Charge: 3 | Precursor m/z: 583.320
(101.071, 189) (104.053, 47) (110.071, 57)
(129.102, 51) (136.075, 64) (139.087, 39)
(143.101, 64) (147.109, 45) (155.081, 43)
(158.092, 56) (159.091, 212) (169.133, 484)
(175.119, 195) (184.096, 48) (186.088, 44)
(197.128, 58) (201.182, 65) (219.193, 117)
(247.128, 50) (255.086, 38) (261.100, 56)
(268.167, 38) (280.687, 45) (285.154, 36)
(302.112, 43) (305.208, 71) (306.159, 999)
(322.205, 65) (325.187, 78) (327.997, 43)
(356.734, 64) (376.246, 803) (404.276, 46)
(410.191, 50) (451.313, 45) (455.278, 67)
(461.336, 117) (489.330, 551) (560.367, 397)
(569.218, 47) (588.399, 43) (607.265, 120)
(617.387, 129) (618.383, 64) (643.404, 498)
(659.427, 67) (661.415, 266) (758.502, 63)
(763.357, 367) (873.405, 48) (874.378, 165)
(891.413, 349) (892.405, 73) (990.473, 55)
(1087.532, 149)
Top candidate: (itraq8)-AIATPVQGVWDMR - 99%
Mods: an iTRAQ 8-plex tag on the N-terminus; Calculated mass: 1746.9394 Da; Intensity explained: 78%; Taxon: Ctenopharyngodon idella; Measured neutral mass: 1746.938 Da; Residues the ladder does not order: G8-V9, W10-D11
Interpreted peaks:
* 306.16 = y2
* 376.25 = b1
* 489.33 = b2
* 643.40 = b4-18
* 169.13 = int PV-28
* 560.37 = b3
* 763.36 = y6
* 891.41 = y7
* 661.42 = b4
* 159.09 = immonium W
* 175.12 = y1
* 101.07 = immonium Q
* 874.38 = y7-17
* 1087.53 = y9
* 607.27 = y4
* 461.34 = a2
* 325.19 = int PVQ
* 197.13 = int PV
* 158.09 = y1-17
* 990.47 = y8
* 873.41 = y7-18
* 104.05 = immonium M
* 186.09 = int QG
* 302.11 = int WD
* 285.15 = int VQG

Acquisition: The peptides come from proteins digested with trypsin. The instrument in this experiment was Q Exactive.